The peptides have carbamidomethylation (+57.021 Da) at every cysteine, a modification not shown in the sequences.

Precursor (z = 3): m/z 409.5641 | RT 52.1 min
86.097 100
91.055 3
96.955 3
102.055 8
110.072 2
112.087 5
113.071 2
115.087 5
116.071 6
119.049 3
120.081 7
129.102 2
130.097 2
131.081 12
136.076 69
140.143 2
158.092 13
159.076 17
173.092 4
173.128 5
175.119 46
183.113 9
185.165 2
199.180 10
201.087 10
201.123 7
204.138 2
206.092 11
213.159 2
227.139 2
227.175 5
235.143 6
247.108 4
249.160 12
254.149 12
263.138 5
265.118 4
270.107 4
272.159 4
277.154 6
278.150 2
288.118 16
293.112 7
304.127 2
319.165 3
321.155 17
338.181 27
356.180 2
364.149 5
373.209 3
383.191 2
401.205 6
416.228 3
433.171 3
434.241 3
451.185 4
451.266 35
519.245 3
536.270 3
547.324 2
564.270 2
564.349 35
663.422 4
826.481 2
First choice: LSAEYVLLYR (99%)
Mods: none | Formula: C58H91N13O16 | Share of listed intensity explained: 88% | Backbone bonds with an ion: 8 of 9 | Precursor neutral mass: 1225.670 Da | Order not shown by the fragments: L1-S2
Marked peaks: 86.097 L/I immonium, 136.076 Y immonium, 175.119 y1, 451.266 y3, 564.349 y4, 338.181 y2, 321.155 y2-NH3, 159.076 internal SA, 288.118 internal SAE, 158.092 y1-NH3, 254.149 b3-H2O, 249.160 internal LY-CO, 131.081 internal SA-CO, 199.180 internal LL-CO, 201.087 internal AE, 183.113 b2-H2O, 102.055 E immonium, 293.112 internal EY, 201.123 b2, 401.205 b4, 277.154 internal LY, 235.143 internal YV-CO, 227.175 internal LL, 173.128 a2, 364.149 internal AEY, 263.138 internal YV, 112.087 R-NH3 immonium, 451.185 internal SAEY, 265.118 internal EY-CO, 663.422 y5, 272.159 b3, 173.092 internal AE-CO, 270.107 internal SAE-H2O, 373.209 a4, 434.241 y3-NH3, 536.270 a5, 547.324 y4-NH3, 383.191 b4-H2O, 185.165 internal VL-CO, 213.159 internal VL, 564.270 b5, 826.481 y6

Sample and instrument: Cleavage enzyme: trypsin. The fragments were produced by HCD.